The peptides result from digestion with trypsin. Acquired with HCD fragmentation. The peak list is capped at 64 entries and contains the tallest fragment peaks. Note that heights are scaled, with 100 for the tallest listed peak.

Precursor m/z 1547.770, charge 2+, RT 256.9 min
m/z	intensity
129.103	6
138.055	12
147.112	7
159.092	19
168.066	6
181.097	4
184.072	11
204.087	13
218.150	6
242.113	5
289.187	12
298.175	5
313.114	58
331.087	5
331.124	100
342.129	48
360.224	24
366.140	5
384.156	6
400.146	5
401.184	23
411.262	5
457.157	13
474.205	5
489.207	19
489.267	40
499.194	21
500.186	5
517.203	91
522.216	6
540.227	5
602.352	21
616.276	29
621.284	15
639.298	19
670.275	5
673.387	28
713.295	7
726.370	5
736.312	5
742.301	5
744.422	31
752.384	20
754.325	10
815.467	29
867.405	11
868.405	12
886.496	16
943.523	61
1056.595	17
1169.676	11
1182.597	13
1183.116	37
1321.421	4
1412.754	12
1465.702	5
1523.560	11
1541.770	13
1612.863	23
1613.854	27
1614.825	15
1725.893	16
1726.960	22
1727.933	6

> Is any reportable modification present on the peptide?
Yes - carbamylation on the N-terminus.

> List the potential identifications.
[Carbamyl]-GTEWVDPEDPTVIAENELLGAAAAIEAAAK [almost certain, 99%]

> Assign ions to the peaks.
129.10: y(1)-H2O | 147.11: y(1) | 159.09: immonium W | 184.07: b(2)-H2O | 218.15: y(2) | 289.19: y(3) | 298.18: int. PTV | 313.11: b(3)-H2O | 331.12: b(3) | 342.13: int. DPE | 360.22: y(4) | 401.18: int. WVD | 411.26: int. PTVI | 457.16: int. DPED | 489.21: a(4) | 489.27: y(5) | 499.19: b(4)-H2O | 517.20: b(4) | 540.23: int. PEDPT | 602.35: y(6) | 616.28: b(5) | 639.30: int. PEDPTV | 673.39: y(7) | 713.30: b(6)-H2O | 744.42: y(8) | 815.47: y(9) | 886.50: y(10) | 943.52: y(11) | 1056.60: y(12) | 1169.68: y(13) | 1182.60: y(24)++ | 1412.75: y(15) | 1612.86: y(17) | 1613.85: y(17) M+1

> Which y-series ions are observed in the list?
y1, y2, y3, y4, y5, y6, y7, y8, y9, y10, y11, y12, y13, y15, y17 and y24.

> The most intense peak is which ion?
m/z 331.124 = b(3); the first 3 residues (GTE), charge 1+.

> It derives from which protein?
Talin-1 (TLN1, Q9Y490), residues 2292 to 2321.